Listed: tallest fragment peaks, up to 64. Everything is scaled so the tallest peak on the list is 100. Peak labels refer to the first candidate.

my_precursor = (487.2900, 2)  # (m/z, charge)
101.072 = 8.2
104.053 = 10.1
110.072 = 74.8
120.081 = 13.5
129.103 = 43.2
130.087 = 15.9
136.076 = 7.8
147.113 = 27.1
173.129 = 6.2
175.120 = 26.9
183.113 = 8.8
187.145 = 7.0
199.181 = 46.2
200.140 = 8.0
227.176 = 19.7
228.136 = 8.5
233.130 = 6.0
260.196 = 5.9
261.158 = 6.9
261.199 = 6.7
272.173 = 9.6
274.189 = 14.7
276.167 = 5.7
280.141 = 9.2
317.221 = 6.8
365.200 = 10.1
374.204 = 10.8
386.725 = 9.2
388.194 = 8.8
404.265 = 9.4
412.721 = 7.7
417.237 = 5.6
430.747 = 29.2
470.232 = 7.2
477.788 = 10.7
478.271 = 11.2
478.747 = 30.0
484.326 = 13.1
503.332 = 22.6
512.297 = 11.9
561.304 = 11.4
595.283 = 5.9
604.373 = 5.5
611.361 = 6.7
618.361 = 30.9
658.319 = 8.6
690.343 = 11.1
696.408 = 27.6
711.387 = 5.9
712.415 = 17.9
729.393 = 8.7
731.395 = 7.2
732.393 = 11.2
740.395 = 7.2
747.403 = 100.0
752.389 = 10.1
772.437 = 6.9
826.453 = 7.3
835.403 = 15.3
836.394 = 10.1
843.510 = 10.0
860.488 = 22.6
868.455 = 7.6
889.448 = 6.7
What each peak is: y1 +R at 175.120 | y2 +T at 276.167 | y3 +K at 404.265 | y4 +V at 503.332 | y5 +D at 618.361 | y6 +E at 747.403 | y6^2 at 374.204 | y7 +L at 860.488 | y7^2 at 430.747 | b2 +LL at 227.176 | y6-H2O at 729.393 | y6-H2O^2 at 365.200 | a2 at 199.181
Hits:
1. LLEDVKTR: firm
Modifications: none | Elemental formula: C42H76N12O14 | Theoretical neutral mass: 972.5604 Da | Mass error: +5.2 ppm | Matched intensity: 36% | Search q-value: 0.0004 | Organism: Nitratidesulfovibrio vulgaris | Precursor neutral mass: 972.565 Da | Order not fixed by the main ion series: none

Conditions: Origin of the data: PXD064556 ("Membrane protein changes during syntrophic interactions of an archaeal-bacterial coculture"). Species in the dataset: Nitratidesulfovibrio vulgaris str. Hildenborough and Methanococcus maripaludis S2. Conditions of this sample: material: whole cells; medium: CCMA medium, anaerobic, 37 °C; time: stationary phase. Proteins were subjected to digestion with trypsin. MS2 spectra: HCD, acquired on Orbitrap Exploris 480.